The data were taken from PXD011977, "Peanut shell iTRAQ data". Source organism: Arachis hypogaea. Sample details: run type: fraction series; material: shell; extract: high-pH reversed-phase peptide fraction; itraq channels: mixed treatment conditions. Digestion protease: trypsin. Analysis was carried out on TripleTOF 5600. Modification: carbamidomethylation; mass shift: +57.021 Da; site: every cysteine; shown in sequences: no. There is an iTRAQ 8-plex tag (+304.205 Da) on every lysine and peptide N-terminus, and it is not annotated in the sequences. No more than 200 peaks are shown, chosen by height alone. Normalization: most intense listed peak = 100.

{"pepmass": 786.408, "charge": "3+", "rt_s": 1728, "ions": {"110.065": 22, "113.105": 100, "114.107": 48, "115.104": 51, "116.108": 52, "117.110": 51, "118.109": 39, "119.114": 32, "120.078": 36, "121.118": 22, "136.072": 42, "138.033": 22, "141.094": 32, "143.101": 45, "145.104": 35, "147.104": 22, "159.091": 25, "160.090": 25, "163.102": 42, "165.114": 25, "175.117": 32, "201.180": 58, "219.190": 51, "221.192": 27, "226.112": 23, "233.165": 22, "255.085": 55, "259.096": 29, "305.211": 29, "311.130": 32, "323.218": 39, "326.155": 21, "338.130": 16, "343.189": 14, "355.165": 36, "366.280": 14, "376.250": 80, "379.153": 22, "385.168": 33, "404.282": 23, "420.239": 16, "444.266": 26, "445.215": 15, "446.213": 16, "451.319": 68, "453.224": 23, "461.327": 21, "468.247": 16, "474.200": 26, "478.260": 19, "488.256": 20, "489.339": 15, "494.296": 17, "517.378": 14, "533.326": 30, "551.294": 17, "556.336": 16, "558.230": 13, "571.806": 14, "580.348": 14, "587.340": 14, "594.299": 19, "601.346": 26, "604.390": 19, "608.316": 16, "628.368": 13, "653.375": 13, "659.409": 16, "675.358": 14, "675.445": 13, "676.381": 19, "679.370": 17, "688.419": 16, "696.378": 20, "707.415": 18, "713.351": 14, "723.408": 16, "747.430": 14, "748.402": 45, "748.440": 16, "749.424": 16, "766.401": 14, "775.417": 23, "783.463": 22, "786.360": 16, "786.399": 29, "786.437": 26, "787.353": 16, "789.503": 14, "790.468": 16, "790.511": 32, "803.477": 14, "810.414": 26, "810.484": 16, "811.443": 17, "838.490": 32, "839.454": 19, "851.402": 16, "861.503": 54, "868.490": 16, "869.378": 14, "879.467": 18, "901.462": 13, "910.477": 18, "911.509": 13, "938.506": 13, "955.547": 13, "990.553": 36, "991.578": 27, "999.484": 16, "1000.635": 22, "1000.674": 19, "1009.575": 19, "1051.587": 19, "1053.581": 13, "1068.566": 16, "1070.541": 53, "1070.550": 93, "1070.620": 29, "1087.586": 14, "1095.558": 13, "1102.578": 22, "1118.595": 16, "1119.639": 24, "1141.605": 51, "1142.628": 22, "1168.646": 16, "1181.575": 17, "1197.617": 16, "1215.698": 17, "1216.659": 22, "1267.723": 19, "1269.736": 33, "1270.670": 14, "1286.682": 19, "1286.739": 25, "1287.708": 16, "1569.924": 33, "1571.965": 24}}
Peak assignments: 175.117: y1 +R, 488.256: y4 +QQG, 601.346: y5 +I, 748.402: y6 +F, 861.503: y7 +I, 990.553: y8 +E, 1118.595: y9 +Q, 608.316: y10++ +P, 1286.682: y11 +A, 868.490: b4, 955.547: b5 +S, 478.260: b5++, 1070.550: b6 +N(deam), 1141.605: b7 +A, 551.294: y9-NH3++, 1197.617: y10-H2O, 688.419: b3-NH3, 938.506: b5-NH3, 305.211: intact tag, 113.105: reporter ion, 114.107: reporter ion, 115.104: reporter ion, 116.108: reporter ion, 117.110: reporter ion, 118.109: reporter ion, 119.114: reporter ion, 121.118: reporter ion
Candidates, best first:
1. RPFYSN(deam)APQEIFIQQGR as its M+1 isotope - fairly high, 90%
Molecular formula: C100[13C]7H162N29[15N]O30
Calculated monoisotopic mass: 2355.2278 Da
Order not shown by the fragments: R1-Y4, Q14-G16